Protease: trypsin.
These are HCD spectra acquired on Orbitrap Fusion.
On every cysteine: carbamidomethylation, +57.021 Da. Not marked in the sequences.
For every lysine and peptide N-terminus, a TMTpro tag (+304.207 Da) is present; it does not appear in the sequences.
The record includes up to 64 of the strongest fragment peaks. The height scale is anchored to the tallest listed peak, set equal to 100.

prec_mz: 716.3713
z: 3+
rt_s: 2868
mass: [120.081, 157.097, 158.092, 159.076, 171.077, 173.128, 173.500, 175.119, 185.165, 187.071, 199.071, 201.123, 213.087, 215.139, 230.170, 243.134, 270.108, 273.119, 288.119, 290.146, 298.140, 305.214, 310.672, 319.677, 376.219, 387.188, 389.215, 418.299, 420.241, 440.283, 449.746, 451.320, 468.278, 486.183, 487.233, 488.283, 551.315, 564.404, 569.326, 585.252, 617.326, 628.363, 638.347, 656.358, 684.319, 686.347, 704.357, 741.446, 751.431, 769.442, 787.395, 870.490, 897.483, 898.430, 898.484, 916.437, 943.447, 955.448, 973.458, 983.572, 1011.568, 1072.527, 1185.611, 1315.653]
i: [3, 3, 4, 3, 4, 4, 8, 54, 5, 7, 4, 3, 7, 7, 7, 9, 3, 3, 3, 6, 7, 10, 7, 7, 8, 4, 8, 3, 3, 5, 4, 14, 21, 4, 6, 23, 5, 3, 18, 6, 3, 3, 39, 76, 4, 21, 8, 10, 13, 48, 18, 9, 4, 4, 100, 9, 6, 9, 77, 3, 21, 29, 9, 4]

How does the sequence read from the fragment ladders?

The precursor appears at m/z 716.3713 with charge 3+; its neutral mass is 2146.092 Da.

The y ions, taken from the C-terminus, build up from water plus a proton (19.018):
y1 175.119: +156.101 = R
y2 290.146: +115.027 = D
y3 389.215: +99.069 = V
y4 488.283: +99.068 = V
y5 617.326: +129.043 = E
y6 704.357: +87.031 = S
What is left from the last y ion to MH+: 1442.74 = residues left unassigned

b series read N-terminus first; origin at a proton (1.007):
b1 468.278: +467.271 = Y with the terminal +304.21
b2 569.326: +101.048 = T
b3 656.358: +87.032 = S
b4 769.442: +113.084 = L/I
b5 898.484: +129.042 = E
b6 1011.568: +113.084 = L/I

Between the cleavages of b 1011.568 and y 704.357, by the precursor mass: 432.18 = residues left unassigned

Putting the steps together: YTSLEL<432.18>SEVVDR. This is not a full sequence. L is written for L/I.

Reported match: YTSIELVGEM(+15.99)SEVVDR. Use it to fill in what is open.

The gap of 432.18 is VGEM(+15.99), calculated 432.168.
Whole peptide: calculated 2146.079 Da, measured 2146.092.

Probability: 0.90
Annotated peaks: y1 (175.119), y2 (290.146), y3 (389.215), y4 (488.283), y5 (617.326), y6 (704.357), b1 (468.278), b2 (569.326), b3 (656.358), b4 (769.442), b5 (898.484), b6 (1011.568), y1-NH3 (158.092), y2-NH3 (273.119), y6-H2O (686.347), y7-CH4SO (787.395), y8-CH4SO (916.437), y9-CH4SO (973.458), y10-CH4SO (1072.527), y11-CH4SO (1185.611), b2-H2O (551.315), b3-H2O (638.347), b4-H2O (751.431), a1 (440.283), a3 (628.363), a4 (741.446), a5 (870.490), a6 (983.572), internal-VG (157.097), internal-GE-CO (159.076), internal-SI-CO (173.128), internal-GE (187.071), internal-SI (201.123), internal-IE-CO (215.139), internal-IE (243.134), cleaved tag (305.214)